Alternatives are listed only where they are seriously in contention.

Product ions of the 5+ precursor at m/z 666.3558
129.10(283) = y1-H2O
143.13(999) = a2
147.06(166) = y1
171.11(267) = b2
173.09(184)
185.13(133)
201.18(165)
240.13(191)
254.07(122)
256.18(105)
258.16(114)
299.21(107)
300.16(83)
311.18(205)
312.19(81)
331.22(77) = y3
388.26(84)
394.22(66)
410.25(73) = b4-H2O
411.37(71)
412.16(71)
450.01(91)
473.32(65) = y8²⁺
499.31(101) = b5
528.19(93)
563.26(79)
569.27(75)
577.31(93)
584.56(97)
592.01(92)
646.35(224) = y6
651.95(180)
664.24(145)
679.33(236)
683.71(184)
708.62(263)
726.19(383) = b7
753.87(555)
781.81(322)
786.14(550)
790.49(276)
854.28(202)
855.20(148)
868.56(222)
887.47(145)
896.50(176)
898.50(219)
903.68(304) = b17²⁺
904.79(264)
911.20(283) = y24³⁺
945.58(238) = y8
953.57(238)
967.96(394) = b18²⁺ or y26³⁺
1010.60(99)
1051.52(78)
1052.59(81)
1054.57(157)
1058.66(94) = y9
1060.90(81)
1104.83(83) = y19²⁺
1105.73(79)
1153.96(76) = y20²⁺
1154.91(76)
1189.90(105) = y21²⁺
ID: GIEQAVQSHAVAEEEARKAHQLWLSVEALK, probability 99%
PTMs: none
Chemical formula: C146H235N43O46
Calculated mass: 3326.7371 Da
Error: +1.6 ppm
Share of listed intensity explained: 36%
Backbone bonds with an ion: 13 of 29
Protein: MICOS complex subunit Mic60 (Immt, Q8CAQ8)
Protein positions: 547-576
Taxon: Mus musculus
Measured neutral mass: 3326.743 Da
Residues the ladder does not order: G1-I2, E3-A5, S8-H9, A12-R17, K18-Q21, W23-L24, S25-E27, A28-L29

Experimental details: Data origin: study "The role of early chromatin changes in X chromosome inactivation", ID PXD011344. The sample was obtained from Mus musculus. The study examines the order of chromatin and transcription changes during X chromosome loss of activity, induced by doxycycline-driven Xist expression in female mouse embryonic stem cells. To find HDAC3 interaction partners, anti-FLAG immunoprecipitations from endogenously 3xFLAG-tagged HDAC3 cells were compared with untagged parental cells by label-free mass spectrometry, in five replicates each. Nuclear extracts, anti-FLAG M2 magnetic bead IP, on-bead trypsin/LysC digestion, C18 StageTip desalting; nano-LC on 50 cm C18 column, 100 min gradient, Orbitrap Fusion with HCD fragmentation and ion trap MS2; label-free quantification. The peptides result from digestion with trypsin. Precursors were fragmented using HCD; instrument: Orbitrap Fusion. Fragment tolerance: 0.5 m/z.